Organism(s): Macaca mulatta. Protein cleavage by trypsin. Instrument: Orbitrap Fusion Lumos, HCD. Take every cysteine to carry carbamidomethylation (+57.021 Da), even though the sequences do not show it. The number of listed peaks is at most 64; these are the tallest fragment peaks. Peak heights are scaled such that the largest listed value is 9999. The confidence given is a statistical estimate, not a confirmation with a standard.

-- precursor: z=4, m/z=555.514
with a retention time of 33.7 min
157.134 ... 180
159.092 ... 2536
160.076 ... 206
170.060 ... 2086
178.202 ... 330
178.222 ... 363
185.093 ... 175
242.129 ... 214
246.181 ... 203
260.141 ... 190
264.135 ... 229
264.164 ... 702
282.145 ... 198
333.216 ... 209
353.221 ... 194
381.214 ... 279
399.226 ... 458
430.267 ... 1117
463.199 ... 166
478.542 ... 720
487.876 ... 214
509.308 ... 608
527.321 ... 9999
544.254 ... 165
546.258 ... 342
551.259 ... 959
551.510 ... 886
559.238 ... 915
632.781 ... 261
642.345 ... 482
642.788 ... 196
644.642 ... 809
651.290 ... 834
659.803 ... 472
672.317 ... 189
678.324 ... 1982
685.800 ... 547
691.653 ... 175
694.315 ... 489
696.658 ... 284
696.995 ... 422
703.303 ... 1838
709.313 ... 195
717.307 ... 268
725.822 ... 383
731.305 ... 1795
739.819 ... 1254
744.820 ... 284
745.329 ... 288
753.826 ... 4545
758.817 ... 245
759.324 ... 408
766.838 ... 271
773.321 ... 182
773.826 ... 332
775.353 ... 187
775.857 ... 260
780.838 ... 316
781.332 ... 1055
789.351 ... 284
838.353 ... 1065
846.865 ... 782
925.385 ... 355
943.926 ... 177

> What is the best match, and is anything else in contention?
{"WTGRPTCRDTSCVDPPSVK": 0.99}

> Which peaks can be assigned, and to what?
159.09 → W immonium
185.09 → int(PS)
242.13 → b4-H2O²⁺
246.18 → y2
260.14 → a2
264.14 → int(PPS-H2O)
264.16 → y5²⁺
282.15 → int(PPS)
333.22 → y3
381.21 → int(PPSV)
430.27 → y4
509.31 → y5-H2O
527.32 → y5
551.26 → prec-NH3⁴⁺
551.51 → prec-NH3⁴⁺+i
642.35 → y6
644.64 → y17³⁺
651.29 → b11-NH3²⁺
659.80 → b11²⁺
672.32 → y12-NH3²⁺
678.32 → y18³⁺
691.65 → b18³⁺
731.31 → b12-NH3²⁺
739.82 → b12²⁺
780.84 → b13-NH3²⁺
789.35 → b13²⁺
838.35 → b14-NH3²⁺
846.87 → b14²⁺
943.93 → b16²⁺